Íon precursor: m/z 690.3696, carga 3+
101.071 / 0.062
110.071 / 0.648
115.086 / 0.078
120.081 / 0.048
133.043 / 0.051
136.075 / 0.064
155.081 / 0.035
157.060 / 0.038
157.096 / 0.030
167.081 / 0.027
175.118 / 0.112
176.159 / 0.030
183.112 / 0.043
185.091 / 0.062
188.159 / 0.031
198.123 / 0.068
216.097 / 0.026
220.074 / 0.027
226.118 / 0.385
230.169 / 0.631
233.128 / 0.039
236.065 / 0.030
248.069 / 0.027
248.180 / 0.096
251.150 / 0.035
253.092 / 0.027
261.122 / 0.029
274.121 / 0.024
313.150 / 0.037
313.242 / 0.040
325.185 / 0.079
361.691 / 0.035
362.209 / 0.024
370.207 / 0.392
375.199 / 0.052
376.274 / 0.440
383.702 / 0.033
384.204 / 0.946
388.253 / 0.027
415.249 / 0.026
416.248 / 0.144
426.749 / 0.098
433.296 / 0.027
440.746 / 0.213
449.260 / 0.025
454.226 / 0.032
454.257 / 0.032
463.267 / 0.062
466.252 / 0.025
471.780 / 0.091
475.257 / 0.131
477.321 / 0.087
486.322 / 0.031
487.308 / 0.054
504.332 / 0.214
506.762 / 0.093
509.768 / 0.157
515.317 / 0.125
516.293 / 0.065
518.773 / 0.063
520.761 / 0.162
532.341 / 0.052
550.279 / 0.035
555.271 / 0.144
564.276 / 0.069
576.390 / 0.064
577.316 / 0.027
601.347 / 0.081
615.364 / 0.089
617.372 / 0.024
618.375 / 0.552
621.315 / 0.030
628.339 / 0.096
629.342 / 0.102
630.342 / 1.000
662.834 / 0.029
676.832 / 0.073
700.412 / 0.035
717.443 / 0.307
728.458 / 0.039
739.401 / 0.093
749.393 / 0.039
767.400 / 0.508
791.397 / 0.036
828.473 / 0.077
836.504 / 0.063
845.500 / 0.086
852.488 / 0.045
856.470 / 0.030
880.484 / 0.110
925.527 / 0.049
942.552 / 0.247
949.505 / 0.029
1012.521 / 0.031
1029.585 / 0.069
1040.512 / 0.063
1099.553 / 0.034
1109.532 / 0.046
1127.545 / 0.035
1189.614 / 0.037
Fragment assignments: 376.274 = y1 +K[TMT6plex], 504.332 = y2 +Q, 618.375 = y3 +N, 717.443 = y4 +V, 845.500 = y5 +Q, 942.552 = y6 +P, 471.780 = y6^2+, 1029.585 = y7 +S, 1189.614 = y8 +C[Carbamidomethyl], 416.248 = b1 +[TMT6plex]-W, 515.317 = b2 +V, 630.342 = b3 +D, 767.400 = b4 +H, 384.204 = b4^2+, 880.484 = b5 +L, 440.746 = b5^2+, 1040.512 = b6 +C[Carbamidomethyl], 520.761 = b6^2+, 1127.545 = b7 +S, 564.276 = b7^2+, 676.832 = b9^2+ +PQ, 486.322 = y2-H2O, 487.308 = y2-NH3, 601.347 = y3-NH3, 700.412 = y4-NH3, 828.473 = y5-NH3, 925.527 = y6-NH3, 463.267 = y6-NH3^2+, 749.393 = b4-H2O, 375.199 = b4-H2O^2+, 1109.532 = b7-H2O, 555.271 = b7-H2O^2+, 388.253 = a1, 739.401 = a4, 852.488 = a5, 1012.521 = a6, 1099.553 = a7, 157.096 = int SP-CO, 167.081 = int SP-H2O, 185.091 = int SP, 198.123 = int PQ-CO, 220.074 = int C[Carbamidomethyl]S-CO, 226.118 = int PQ, 248.069 = int C[Carbamidomethyl]S, 251.150 = int HL, 253.092 = int DH, 274.121 = int LC[Carbamidomethyl], 313.150 = int SPQ, 325.185 = int PQV, 101.071 = Q immonium, 110.071 = H immonium, 133.043 = C(cam) immonium, 230.169 = intact tag
ID: [TMT6plex]-WVDHLC[Carbamidomethyl]SPQVNQK[TMT6plex] - 99%
Bonds covered: 12 of 12
Order taken from the database: none

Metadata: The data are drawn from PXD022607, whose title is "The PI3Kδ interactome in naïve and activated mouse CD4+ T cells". Species sampled: Mus musculus. Sample conditions: material: CD4+ T cell blasts; extract: streptavidin affinity purification; mixed: p110δ-AviTag vs control pull-down, unstimulated vs TCR-stimulated. Digest: trypsin. Acquisition details: instrument Q Exactive Plus, fragmentation HCD.